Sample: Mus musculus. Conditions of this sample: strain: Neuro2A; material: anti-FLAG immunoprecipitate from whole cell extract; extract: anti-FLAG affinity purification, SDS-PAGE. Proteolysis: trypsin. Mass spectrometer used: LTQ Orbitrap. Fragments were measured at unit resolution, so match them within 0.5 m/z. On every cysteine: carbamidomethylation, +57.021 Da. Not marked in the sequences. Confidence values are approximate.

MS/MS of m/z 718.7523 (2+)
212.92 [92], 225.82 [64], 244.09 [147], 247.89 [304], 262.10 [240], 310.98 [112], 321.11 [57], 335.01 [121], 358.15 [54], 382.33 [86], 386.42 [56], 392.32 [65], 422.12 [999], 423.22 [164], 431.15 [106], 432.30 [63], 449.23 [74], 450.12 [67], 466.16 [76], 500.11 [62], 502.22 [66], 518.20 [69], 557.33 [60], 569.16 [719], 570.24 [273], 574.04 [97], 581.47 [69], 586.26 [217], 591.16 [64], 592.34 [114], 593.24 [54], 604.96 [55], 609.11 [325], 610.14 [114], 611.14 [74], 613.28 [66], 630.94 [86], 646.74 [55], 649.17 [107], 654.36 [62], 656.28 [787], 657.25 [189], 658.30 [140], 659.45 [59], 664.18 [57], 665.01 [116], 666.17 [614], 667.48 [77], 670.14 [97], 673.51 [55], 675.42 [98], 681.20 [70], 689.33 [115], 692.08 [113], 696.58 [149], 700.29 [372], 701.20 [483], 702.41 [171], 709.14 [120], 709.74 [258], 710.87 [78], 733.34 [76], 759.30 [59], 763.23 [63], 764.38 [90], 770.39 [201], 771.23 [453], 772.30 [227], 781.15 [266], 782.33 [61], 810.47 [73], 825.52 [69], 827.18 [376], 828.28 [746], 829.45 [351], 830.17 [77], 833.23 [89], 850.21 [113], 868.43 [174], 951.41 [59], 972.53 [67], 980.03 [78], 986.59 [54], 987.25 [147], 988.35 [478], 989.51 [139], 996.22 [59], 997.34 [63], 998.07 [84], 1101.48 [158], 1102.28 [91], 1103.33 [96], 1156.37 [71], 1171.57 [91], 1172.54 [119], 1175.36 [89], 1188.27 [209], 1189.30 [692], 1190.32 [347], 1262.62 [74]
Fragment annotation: 262.10 = y2 +SR | 422.12 = y3 +C | 569.16 = y4 +F | 656.28 = y5 +S | 771.23 = y6 +N[Deamidated] | 828.28 = y7 +G | 988.35 = y8 +C | 1189.30 = y10 +SN | 675.42 = y11 2+ +C | 247.89 = b2 +SC | 335.01 = b3 +S | 449.23 = b4 +N | 609.11 = b5 +C | 666.17 = b6 +G | 781.15 = b7 +N[Deamidated] | 1175.36 = b10 +SFC | 244.09 = y2-H2O | 431.15 = b4-H2O | 591.16 = b5-H2O | 649.17 = b6-NH3 | 763.23 = b7-H2O | 850.21 = b8-H2O | 997.34 = b9-H2O | 987.25 = a9 | 709.74 = precursor-H2O 2+ | 423.22 = y3 13C | 570.24 = y4 13C | 610.14 = b5 13C | 657.25 = y5 13C | 772.30 = y6 13C | 782.33 = b7 13C | 829.45 = y7 13C | 989.51 = y8 13C | 1190.32 = y10 13C
Leading candidate: SCSNCGN[Deamidated]SFCSR (high)
Modifications: deamidation on N7
Chemical formula: C52H81N19O23S3
Theoretical neutral mass: 1435.4915 Da
Precursor mass error: -1.0 ppm
Explained intensity: 59%
Bond coverage: 10 of 11
From protein: Protrudin (Zfyve27, Q3TXX3)